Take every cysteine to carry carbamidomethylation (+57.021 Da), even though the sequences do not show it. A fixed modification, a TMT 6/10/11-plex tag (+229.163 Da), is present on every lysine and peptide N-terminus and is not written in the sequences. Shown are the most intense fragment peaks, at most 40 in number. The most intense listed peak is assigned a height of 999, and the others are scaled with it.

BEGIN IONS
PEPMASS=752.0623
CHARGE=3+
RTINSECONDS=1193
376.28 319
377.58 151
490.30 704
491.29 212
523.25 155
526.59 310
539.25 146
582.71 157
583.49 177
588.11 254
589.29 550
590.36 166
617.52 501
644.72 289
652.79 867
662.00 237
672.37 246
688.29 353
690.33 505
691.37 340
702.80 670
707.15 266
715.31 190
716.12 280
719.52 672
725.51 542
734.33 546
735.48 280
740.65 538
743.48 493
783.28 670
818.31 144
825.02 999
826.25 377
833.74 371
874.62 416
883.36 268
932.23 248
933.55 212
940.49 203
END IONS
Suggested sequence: EEEHAPELSANQTVNK
P(correct): 99%
Not ruled out: none
Mods: only the fixed ones
Chemical formula: C90[13C]8H158N24[15N]2O34
Precursor error: +0.3 ppm
Intensity explained: 31%
Backbone bonds with an ion: 9 of 15
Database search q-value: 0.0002
Protein's organism: Homo sapiens
Measured neutral mass: 2253.165 Da
Residues the ladder does not order: E1-H4, P6-L8, S9-A10
Fragment annotation: 376.28 [y1], 490.30 [y2], 690.33 [y4], 818.31 [y5], 715.31 [y11(2+)], 377.58 [b4(2+)], 582.71 [b8(2+)], 662.00 [b10(2+)], 783.28 [b12(2+)], 833.74 [b13(2+)], 883.36 [b14(2+)], 672.37 [y4-H2O], 589.29 [y3 or a3], 491.29 [y2+i]

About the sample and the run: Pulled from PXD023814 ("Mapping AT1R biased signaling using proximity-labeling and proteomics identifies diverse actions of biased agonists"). Organism(s): Homo sapiens. Digestion was done with trypsin. The method of fragmentation was CID. Expect fragment mass errors of up to 0.5 m/z.